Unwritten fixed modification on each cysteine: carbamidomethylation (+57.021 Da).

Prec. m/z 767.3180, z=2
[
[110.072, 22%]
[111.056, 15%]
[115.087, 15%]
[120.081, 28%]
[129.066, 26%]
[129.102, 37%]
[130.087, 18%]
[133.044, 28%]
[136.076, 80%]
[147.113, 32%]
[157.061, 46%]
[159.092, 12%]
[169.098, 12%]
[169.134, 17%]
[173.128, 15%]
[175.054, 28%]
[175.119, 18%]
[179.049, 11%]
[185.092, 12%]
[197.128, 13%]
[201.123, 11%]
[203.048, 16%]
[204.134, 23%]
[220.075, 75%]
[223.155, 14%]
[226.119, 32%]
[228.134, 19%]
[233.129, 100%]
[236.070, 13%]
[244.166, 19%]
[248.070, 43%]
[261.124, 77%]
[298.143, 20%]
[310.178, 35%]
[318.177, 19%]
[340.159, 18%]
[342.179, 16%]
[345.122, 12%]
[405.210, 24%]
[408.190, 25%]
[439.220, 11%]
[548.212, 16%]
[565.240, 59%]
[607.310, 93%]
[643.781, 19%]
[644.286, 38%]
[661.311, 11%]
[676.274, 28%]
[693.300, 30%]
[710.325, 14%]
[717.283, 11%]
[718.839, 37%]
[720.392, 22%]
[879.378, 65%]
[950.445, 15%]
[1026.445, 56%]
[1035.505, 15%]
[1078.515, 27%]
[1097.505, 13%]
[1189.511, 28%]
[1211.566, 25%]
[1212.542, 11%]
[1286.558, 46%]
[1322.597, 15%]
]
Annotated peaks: y1 +K (147.113) | y2 +G (204.134) | y3 +N (318.177) | y4 +S (405.210) | y5 +C (565.240) | y6 +Q (693.300) | y7 +W (879.378) | y8 +F (1026.445) | y9 +Y (1189.511) | y10 +P (1286.558) | y10^2 (643.781) | b2 +CS (248.070) | b3 +P (345.122) | y1-18 (129.102) | y1-17 (130.087) | y5-17 (548.212) | y6-17 (676.274) | a1 (133.044) | a2 (220.075) | internal SP (185.092) | internal PY-28 (233.129) | internal PY (261.124) | internal PYF (408.190) | imm(F) (120.081) | imm(Y) (136.076) | imm(W) (159.092)
Matches: {"CSPYFWQCSNGK": "confident"}
Mods: only the fixed ones
Formula: C67H92N18O20S2
Monoisotopic mass: 1532.6177 Da
Matched intensity: 55%
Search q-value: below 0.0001

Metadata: Peptides were generated by digestion with trypsin. The peptide ions were fragmented by HCD.